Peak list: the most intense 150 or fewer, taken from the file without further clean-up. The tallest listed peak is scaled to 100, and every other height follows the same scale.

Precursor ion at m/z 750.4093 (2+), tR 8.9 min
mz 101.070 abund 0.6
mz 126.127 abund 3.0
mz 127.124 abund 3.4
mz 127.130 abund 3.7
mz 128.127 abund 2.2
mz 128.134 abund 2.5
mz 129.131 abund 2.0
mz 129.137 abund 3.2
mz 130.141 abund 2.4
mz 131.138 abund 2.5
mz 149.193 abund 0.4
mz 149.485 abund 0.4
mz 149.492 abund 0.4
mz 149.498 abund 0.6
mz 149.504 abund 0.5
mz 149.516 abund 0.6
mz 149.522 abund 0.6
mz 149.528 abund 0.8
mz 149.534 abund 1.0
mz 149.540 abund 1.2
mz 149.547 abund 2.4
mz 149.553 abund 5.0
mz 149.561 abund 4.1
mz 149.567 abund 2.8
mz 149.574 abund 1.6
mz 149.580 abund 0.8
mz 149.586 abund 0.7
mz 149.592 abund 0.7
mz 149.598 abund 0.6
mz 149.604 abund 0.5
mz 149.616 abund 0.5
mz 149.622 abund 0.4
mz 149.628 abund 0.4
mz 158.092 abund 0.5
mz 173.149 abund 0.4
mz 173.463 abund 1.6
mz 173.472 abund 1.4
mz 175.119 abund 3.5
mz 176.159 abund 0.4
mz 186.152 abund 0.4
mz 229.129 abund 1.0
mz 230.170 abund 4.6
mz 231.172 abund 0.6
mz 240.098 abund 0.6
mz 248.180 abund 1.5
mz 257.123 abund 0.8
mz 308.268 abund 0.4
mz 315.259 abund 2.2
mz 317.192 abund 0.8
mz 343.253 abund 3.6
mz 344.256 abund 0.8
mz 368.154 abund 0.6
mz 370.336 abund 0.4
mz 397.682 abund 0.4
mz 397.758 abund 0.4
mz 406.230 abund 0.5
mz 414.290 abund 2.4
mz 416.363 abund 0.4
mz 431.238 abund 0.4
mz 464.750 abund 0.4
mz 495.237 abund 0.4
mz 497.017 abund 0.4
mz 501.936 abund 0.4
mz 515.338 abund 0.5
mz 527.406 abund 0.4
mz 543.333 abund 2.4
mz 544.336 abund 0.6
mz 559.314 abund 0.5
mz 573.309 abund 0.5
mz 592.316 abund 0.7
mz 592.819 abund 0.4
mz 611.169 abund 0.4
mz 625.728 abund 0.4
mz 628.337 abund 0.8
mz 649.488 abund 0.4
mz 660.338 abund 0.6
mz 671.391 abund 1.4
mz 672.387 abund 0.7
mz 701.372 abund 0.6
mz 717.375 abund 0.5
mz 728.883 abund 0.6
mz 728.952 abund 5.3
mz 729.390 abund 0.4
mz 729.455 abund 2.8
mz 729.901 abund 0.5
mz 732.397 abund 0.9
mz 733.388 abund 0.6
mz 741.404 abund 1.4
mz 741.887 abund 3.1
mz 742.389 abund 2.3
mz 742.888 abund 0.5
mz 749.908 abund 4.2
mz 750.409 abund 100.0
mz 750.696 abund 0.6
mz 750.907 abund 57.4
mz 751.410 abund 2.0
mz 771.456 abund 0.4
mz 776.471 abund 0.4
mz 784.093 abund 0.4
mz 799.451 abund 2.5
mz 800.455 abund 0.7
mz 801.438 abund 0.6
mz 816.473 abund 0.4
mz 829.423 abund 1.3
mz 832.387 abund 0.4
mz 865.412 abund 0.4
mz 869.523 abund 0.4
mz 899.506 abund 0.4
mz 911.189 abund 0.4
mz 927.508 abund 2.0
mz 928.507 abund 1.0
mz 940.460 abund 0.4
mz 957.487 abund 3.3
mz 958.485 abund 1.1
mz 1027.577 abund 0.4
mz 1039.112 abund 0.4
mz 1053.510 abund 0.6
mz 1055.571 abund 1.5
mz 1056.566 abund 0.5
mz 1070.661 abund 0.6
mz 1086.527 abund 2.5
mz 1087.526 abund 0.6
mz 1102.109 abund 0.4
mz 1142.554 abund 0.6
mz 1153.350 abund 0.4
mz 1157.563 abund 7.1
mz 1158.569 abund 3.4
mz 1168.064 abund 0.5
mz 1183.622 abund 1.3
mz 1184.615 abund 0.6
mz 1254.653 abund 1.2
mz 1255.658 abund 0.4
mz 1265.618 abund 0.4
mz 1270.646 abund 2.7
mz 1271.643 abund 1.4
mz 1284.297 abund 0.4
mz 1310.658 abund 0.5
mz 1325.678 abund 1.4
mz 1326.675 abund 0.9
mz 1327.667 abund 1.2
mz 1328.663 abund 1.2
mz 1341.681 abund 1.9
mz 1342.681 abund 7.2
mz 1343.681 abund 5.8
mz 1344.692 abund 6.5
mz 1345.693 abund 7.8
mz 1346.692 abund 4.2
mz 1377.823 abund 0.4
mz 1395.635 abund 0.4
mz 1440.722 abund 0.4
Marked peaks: [(750.409, "precursor++"), (750.907, "precursor++ iso1"), (1157.563, "y_10"), (230.170, "intact tag"), (127.130, "tag reporter"), (343.253, "b_1"), (175.119, "y_1"), (127.124, "tag reporter"), (1158.569, "y_10 iso1"), (957.487, "y_8"), (129.137, "tag reporter"), (126.127, "tag reporter"), (799.451, "b_5"), (131.138, "tag reporter"), (1086.527, "y_9"), (128.134, "tag reporter"), (130.141, "tag reporter"), (543.333, "b_3"), (414.290, "b_2"), (128.127, "tag reporter"), (315.259, "a_1"), (129.131, "tag reporter"), (927.508, "b_6"), (751.410, "precursor++ iso2"), (1055.571, "b_7"), (741.404, "precursor-H2O++"), (671.391, "b_4"), (829.423, "y_7"), (1183.622, "b_8"), (1254.653, "b_9"), (958.485, "y_8 iso1"), (229.129, "y_2-NH3"), (928.507, "b_6 iso1"), (344.256, "b_1 iso1"), (317.192, "y_3"), (800.455, "b_5 iso1"), (1184.615, "b_8 iso1"), (101.070, "immonium Q"), (231.172, "intact tag iso1"), (1087.526, "y_9 iso1"), (701.372, "y_6"), (544.336, "b_3 iso1"), (1056.566, "b_7 iso1"), (515.338, "a_3"), (573.309, "y_5"), (158.092, "y_1-NH3"), (940.460, "y_8-NH3"), (899.506, "a_6"), (1255.658, "b_9 iso1"), (771.456, "a_5"), (1027.577, "a_7")]
Shortlist:
1. [TMT6plex]-LAEQQQQQAAR (99%)
Formula: C59[13C]4H107N20[15N]O21
Mass error: -1.0 ppm
Matched intensity: 68%
Cleavages seen: 10 of 10
Organism: Chaetomium thermophilum
Observed mass: 1498.804 Da
Stretches of unproven order: none

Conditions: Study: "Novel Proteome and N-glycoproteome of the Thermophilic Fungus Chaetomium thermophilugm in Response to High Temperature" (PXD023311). This one is from Thermochaetoides thermophila. Sample conditions: strain: CGMCC 3.17990; material: mycelium; medium: CCM medium; time: 3 days growth; temperature: 30, 50 and 55 °C mixed in one TMT set; fraction: 13. The peptides come from proteins digested with trypsin. Run on Q Exactive Plus, fragmented with HCD.